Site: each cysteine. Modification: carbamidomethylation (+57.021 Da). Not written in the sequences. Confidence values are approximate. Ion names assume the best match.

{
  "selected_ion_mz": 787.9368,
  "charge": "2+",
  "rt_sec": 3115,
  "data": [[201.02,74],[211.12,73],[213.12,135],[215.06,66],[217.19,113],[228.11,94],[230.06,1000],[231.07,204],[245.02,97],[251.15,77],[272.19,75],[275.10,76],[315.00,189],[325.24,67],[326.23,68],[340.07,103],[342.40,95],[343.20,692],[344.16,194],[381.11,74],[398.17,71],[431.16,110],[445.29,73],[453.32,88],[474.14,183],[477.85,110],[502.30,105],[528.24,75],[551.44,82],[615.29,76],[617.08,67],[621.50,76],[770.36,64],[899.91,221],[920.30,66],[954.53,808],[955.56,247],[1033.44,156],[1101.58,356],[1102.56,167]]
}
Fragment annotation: {"275.10": "y2", "431.16": "y4", "502.30": "y5", "615.29": "y6", "954.53": "y9", "477.85": "y9++", "1101.58": "y10", "551.44": "y10++", "617.08": "y11++", "230.06": "b2", "343.20": "b3", "474.14": "b4", "213.12": "b2-NH3", "325.24": "b3-H2O", "326.23": "b3-NH3", "315.00": "a3", "955.56": "y9 isotope", "1102.56": "y10 isotope"}
Likeliest peptide: DNIMFPLEIAGVKK (prob. 0.99)
Mods: none
Molecular formula: C72H119N17O20S
Mass error: +3.3 ppm
Matched intensity: 67%
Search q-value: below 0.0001
Protein: Methionine import ATP-binding protein MetN (metN, O32169)
Order taken from the database: D1-N2, P6-E8, G11-V12

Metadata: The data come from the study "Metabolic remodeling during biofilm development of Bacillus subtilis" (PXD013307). Biological source: Bacillus subtilis subsp. subtilis NCIB 3610 = ATCC 6051 = DSM 10. Sample conditions: strain: NCIB 3610; material: pellicle biofilm cells; time: 32 h. Proteolysis was carried out with trypsin. MS2 fragmentation method: HCD. Fragments were measured at unit resolution, so match them within 0.5 m/z.